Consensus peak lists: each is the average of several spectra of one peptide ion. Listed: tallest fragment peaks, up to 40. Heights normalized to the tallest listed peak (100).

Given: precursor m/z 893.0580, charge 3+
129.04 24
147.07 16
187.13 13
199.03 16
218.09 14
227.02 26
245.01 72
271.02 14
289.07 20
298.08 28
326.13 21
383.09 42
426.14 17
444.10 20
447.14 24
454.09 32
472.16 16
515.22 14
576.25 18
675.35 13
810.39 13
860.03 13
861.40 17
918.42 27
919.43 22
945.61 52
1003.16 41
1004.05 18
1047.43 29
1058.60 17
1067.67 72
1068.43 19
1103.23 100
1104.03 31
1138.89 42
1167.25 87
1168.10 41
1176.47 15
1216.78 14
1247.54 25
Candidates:
#1 EDVGAAEDGN(deam)VEDKAEEGGEVESAAAK (confidence 99%)
Molecular formula: C107H169N29O51; Theoretical neutral mass: 2676.1522 Da; Explained intensity: 77%
Peak identities:
129.04	y1-H2O
147.07	y1
218.09	y2
227.02	b2-H2O
245.01	b2
289.07	y3
326.13	b3-H2O
383.09	b4-H2O
447.14	y5
454.09	b5-H2O
472.16	b5
515.22	a6
576.25	y6
675.35	y7
810.39	y16²⁺
860.03	y17²⁺
861.40	y9
918.42	y10
945.61	y19²⁺
1003.16	y20²⁺
1047.43	y11
1067.67	y21²⁺
1103.23	y22²⁺
1138.89	y23²⁺
1167.25	y24²⁺
1176.47	y12
1247.54	y13

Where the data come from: Source organism: Zea mays. Fragmentation used: HCD. Fragment m/z values are accurate only to about 0.5.